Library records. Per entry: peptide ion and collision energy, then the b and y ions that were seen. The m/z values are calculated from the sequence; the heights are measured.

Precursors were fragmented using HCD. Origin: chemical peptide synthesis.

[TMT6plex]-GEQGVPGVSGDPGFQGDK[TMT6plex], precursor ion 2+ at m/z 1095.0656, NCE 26
376.276 / 0.29 (y1)
416.234 / 0.06 (b2)
491.303 / 0.01 (y2)
544.293 / 0.05 (b3)
548.324 / 0.05 (y3)
601.314 / 0.07 (b4)
676.383 / 0.03 (y4)
700.383 / 0.73 (b5)
745.378 / 0.06 (y13(2+))
797.435 / 0.01 (b6)
854.457 / 0.01 (b7)
880.473 / 0.01 (y6)
953.525 / 0.08 (b8)
977.525 / 1.00 (y7)
1040.557 / 0.03 (b9)
1092.552 / 0.02 (y8)
1097.579 / 0.01 (b10)
1149.574 / 0.02 (y9)
1212.606 / 0.61 (b11)
1236.606 / 0.05 (y10)
1489.748 / 0.17 (y13)
1813.855 / 0.01 (b17)

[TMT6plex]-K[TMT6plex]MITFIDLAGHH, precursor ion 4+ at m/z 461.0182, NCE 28
156.077 / 0.30 (y1)
211.101 / 0.02 (y4(2+))
267.643 / 0.05 (y5(2+))
293.136 / 0.04 (y2)
294.218 / 0.01 (b1(2+))
325.156 / 0.02 (y6(2+))
350.157 / 0.12 (y3)
359.738 / 0.02 (b2(2+))
416.280 / 0.09 (b3(2+))
421.194 / 0.29 (y4)
466.804 / 0.47 (b4(2+))
534.278 / 0.13 (y5)
540.338 / 1.00 (b5(2+))
596.880 / 0.14 (b6(2+))
649.305 / 0.26 (y6)
654.393 / 0.71 (b7(2+))
710.936 / 0.06 (b8(2+))
762.389 / 0.02 (y7)

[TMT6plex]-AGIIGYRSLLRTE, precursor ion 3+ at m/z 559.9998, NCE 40
148.060 / 0.12 (y1)
203.108 / 0.03 (y3(2+))
249.108 / 0.17 (y2)
301.207 / 0.14 (b1)
358.229 / 0.44 (b2)
405.209 / 0.09 (y3)
471.313 / 1.00 (b3)
480.795 / 0.16 (b7(2+))
518.293 / 0.17 (y4)
519.291 / 0.11 (y8(2+))
524.311 / 0.08 (b8(2+))
580.853 / 0.21 (b9(2+))
584.397 / 0.21 (b4)
604.343 / 0.04 (y10(2+))
631.377 / 0.14 (y5)
637.395 / 0.18 (b10(2+))
641.418 / 0.33 (b5)
660.885 / 0.04 (y11(2+))
689.396 / 0.10 (y12(2+))
718.409 / 0.35 (y6)
804.482 / 0.09 (b6)

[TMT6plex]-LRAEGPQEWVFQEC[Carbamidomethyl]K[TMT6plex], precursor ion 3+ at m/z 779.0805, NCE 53
250.181 / 0.43 (b2(2+))
285.700 / 0.05 (b3(2+))
343.254 / 1.00 (b1)
350.221 / 0.59 (b4(2+))
376.276 / 0.90 (y1)
378.732 / 0.38 (b5(2+))
427.258 / 0.54 (b6(2+))
491.288 / 0.48 (b7(2+))
499.355 / 0.28 (b2)
536.306 / 0.49 (y2)
555.809 / 0.19 (b8(2+))
570.393 / 0.06 (b3)
665.349 / 0.20 (y3)
699.435 / 0.33 (b4)
756.457 / 0.17 (b5)
793.408 / 0.04 (y4)
853.509 / 0.16 (b6)
981.568 / 0.11 (b7)
1110.610 / 0.07 (b8)

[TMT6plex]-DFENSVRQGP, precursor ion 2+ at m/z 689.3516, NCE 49
116.071 / 0.68 (y1)
173.092 / 0.39 (y2)
301.151 / 0.11 (y3)
345.197 / 1.00 (b1)
457.252 / 0.13 (y4)
492.266 / 0.36 (b2)
539.280 / 0.01 (b7(2+))
556.320 / 0.05 (y5)
603.309 / 0.01 (b8(2+))
621.308 / 0.44 (b3)
643.352 / 0.04 (y6)
735.351 / 0.35 (b4)
757.395 / 0.06 (y7)
822.383 / 0.15 (b5)
886.438 / 0.02 (y8)
921.452 / 0.03 (b6)
1033.506 / 0.08 (y9)